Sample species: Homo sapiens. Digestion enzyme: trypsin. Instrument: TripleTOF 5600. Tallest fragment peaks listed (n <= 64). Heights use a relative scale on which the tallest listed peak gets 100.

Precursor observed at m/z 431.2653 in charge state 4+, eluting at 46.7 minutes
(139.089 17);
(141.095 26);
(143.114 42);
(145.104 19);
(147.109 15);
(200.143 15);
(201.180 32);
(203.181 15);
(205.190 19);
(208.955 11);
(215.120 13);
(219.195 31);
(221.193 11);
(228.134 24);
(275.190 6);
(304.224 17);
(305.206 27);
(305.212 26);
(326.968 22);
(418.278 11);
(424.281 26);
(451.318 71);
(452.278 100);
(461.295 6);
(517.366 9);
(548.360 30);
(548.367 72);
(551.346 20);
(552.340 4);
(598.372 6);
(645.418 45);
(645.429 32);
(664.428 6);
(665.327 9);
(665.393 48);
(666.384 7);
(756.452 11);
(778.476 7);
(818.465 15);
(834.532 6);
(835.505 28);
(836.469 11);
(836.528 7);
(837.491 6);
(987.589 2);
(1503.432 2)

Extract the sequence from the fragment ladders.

For the precursor at m/z 431.2653 in charge state 4+, the neutral mass is 1721.032 Da.

y ladder from the C-terminus, baseline water + proton = 19.018:
y1 451.318: +432.300 = K(+304.21)
y2 548.367: +97.049 = P
y3 645.429: +97.062 = P
Intact peptide (MH+) less the final y ion: 1076.61 = a stretch of undetermined residues

b series, N-terminal end first, starting from the mass of a proton (1.007):
b1 452.278: +451.271 = F with the terminal +304.21
b2 551.346: +99.068 = V
b3 665.393: +114.047 = N
b4 778.476: +113.083 = L/I
b5 835.505: +57.029 = G

The complement of y 645.429 lies 242.11 from b 835.505: a gap that may be E + L/I, or N + Q (this step gives no order)

Partial sequence: (+304.21)-FVNLG(242.11 Da)PPK(+304.21). Any L could be I.

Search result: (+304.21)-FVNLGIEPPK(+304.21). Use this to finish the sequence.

242.11 Da is IE, whose residues add up to 242.127.
Whole peptide: calculated 1721.034 Da, measured 1721.032.

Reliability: 99%
Assignments:
228.134  internal-NL
305.212  whole tag
424.281  a1
451.318  y1
452.278  b1
548.367  y2
551.346  b2
645.429  y3
665.393  b3
756.452  y4-18
778.476  b4
818.465  b5-17
835.505  b5